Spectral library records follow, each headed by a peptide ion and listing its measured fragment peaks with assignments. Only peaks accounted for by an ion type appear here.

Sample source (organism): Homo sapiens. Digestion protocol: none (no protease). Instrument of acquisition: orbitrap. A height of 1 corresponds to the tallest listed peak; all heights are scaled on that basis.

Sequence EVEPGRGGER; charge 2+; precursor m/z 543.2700
  102.056 -> 0.01 = a1+
  175.119 -> 0.03 = y1+
  201.123 -> 0.02 = a2+
  211.108 -> 0.01 = b2-H2O+
  229.119 -> 0.02 = b2+
  418.205 -> 0.01 = y4+
  668.342 -> 0.01 = b6+
  711.354 -> 0.08 = y7-NH3+
  728.379 -> 0.15 = y7+
  840.395 -> 0.02 = y8-NH3+
  857.424 -> 0.01 = y8+
  911.424 -> 0.02 = b9+
  956.490 -> 0.07 = y9+
  1085.533 -> 1.00 = prec+
Probability correct: 0.99

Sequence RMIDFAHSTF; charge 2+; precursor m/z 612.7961
  86.096 -> 0.15 = imm(L/I)
  110.072 -> 0.71 = imm(H)
  120.081 -> 0.08 = imm(F)
  161.092 -> 0.03 = ST-CO internal
  166.087 -> 0.07 = y1+
  171.076 -> 0.01 = ST-H2O internal
  189.088 -> 0.07 = ST internal
  207.088 -> 0.03 = HS-H2O internal
  225.098 -> 0.05 = HS internal
  267.133 -> 0.04 = y2+
  336.157 -> 0.01 = y3-H2O+
  473.212 -> 0.04 = y4-H2O+
  491.221 -> 0.05 = y4+
  499.240 -> 0.06 = b4-NH3+
  516.261 -> 0.29 = b4+
  530.260 -> 0.05 = b9++
  663.329 -> 0.15 = b5+
  706.373 -> 0.17 = a6+
  717.335 -> 0.04 = b6-NH3+
  734.367 -> 1.00 = b6+
  843.433 -> 0.26 = a7+
  853.411 -> 0.01 = b7-H2O+
  871.427 -> 0.68 = b7+
  930.461 -> 0.14 = a8+
  940.448 -> 0.38 = b8-H2O+
  958.455 -> 0.38 = b8+
  1041.494 -> 0.22 = b9-H2O+
  1224.584 -> 0.21 = prec+
Probability correct: 0.99